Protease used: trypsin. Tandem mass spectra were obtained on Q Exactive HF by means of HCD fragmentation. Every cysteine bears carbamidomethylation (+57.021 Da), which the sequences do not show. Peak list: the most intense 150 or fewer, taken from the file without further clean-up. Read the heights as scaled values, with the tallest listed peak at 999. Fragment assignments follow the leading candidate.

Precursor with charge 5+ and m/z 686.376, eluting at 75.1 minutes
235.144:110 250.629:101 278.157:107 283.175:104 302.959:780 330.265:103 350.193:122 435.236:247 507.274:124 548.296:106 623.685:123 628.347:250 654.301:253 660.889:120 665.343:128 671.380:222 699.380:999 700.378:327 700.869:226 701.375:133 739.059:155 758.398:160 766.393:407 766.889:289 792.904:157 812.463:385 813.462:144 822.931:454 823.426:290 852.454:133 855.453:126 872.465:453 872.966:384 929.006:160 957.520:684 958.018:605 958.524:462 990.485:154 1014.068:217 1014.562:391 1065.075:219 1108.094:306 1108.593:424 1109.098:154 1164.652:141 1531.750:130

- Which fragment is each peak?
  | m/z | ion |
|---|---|
| 350.19 | b6(2+) |
| 435.24 | y3 |
| 507.27 | b9(2+) |
| 628.35 | b5 |
| 665.34 | y11(2+) |
| 671.38 | a6 |
| 699.38 | b6 |
| 700.38 | b6 13C |
| 700.87 | y12(2+) |
| 701.38 | y12(2+) 13C |
| 758.40 | y6 |
| 766.39 | y13(2+) |
| 766.89 | y13(2+) 13C |
| 812.46 | b7 |
| 813.46 | b7 13C |
| 822.93 | y14(2+) |
| 823.43 | y14(2+) 13C |
| 872.47 | y15(2+) |
| 872.97 | y15(2+) 13C |
| 929.01 | y16(2+) |
| 957.52 | y17(2+) |
| 958.02 | y17(2+) 13C |
| 958.52 | y17(2+) 13C2 |
| 1014.07 | y18(2+) |
| 1014.56 | b19(2+) |
| 1108.09 | y20(2+) |
| 1108.59 | y20(2+) 13C |
| 1109.10 | y20(2+) 13C2 |
| 1164.65 | y21(2+) |

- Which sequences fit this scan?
  LRETQAINSSLSTLGLVIMALSNKESHVPYR
Chance of being right: 0.99

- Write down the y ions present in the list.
  y3, y6, y11, y12, y13, y14, y15, y16, y17, y18, y20 and y21.